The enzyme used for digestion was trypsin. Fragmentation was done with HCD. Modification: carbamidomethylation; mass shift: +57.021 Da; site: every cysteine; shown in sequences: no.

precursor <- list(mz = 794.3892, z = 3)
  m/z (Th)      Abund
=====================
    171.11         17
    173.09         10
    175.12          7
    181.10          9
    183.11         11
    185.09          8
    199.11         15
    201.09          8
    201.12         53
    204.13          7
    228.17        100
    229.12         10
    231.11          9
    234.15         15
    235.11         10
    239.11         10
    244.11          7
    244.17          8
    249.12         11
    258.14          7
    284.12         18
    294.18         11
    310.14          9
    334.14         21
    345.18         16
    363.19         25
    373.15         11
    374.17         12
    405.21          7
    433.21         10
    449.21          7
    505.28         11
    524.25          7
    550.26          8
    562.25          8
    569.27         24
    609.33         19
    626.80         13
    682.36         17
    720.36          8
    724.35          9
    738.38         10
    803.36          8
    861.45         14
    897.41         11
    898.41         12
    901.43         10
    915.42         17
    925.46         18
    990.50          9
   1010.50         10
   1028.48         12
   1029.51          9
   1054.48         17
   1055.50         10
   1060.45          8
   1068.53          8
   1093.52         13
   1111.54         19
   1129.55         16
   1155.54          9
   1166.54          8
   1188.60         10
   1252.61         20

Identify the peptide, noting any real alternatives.
EVYAVTHDLTPTEGWIM[+15.9949]QFK - firm, 99%

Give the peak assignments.
y2 at 294.18 | y4 at 569.27 | y5 at 682.36 | y7 at 925.46 | y8 at 1054.48 | y9 at 1155.54 | y10 at 1252.61 | y10²⁺ at 626.80 | b2 at 229.12 | b8 at 915.42 | b9 at 1028.48 | b10 at 1129.55 | y3-NH3 at 405.21 | y4-CH4SO at 505.28 | y8-CH4SO at 990.50 | y10-CH4SO at 1188.60 | y15-H2O²⁺ at 901.43 | b3-H2O at 374.17 | b8-H2O at 897.41 | b8-H2O²⁺ at 449.21 | b9-H2O at 1010.50 | b10-H2O at 1111.54 | a2 at 201.12 | EGW internal at 373.15 | b8-H2O+i at 898.41

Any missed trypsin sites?
Missed cleavages: none.